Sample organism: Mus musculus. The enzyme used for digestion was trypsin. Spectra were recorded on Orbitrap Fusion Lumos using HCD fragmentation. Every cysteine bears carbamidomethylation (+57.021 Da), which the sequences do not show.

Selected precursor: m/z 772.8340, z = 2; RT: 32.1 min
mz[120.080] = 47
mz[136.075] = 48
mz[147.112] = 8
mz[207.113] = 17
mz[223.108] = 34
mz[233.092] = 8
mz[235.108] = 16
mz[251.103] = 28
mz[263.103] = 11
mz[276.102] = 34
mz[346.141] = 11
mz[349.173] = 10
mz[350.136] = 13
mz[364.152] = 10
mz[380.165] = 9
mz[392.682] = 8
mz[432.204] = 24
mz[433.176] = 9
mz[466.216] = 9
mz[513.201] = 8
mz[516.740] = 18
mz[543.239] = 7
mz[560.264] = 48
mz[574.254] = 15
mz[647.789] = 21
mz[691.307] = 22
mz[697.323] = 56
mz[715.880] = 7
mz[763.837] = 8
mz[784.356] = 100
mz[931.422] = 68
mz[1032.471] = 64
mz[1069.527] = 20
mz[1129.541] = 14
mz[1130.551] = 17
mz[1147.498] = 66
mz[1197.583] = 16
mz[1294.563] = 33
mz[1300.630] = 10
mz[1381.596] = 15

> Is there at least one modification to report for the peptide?
Negative.

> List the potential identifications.
YSFDTFSHQRPC
How sure: 99%
Other candidates: none

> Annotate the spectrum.
Imm-F (120.080), Imm-Y (136.075), int. SF-CO (207.113), a2 (223.108), b2-H2O (233.092), int. SF (235.108), b2 (251.103), int. FD (263.103), y2 (276.102), int. FDT-H2O (346.141), int. SFD (350.136), int. FDT (364.152), b3-H2O (380.165), y6++ (392.682), y3 (432.204), y7++ (466.216), b4 (513.201), y8++ (516.740), y4-NH3 (543.239), y4 (560.264), y9++ (574.254), y10++ (647.789), y11++ (691.307), y5 (697.323), prec-H2O++ (763.837), y6 (784.356), y7 (931.422), y8 (1032.471), y9 (1147.498), y10 (1294.563), y11 (1381.596)

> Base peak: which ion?
At m/z 784.356: y6, corresponding to the last 6 residues (SHQRPC), charge 1+.

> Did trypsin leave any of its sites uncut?
Zero.

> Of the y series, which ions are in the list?
y2, y3, y4, y5, y6, y7, y8, y9, y10 and y11.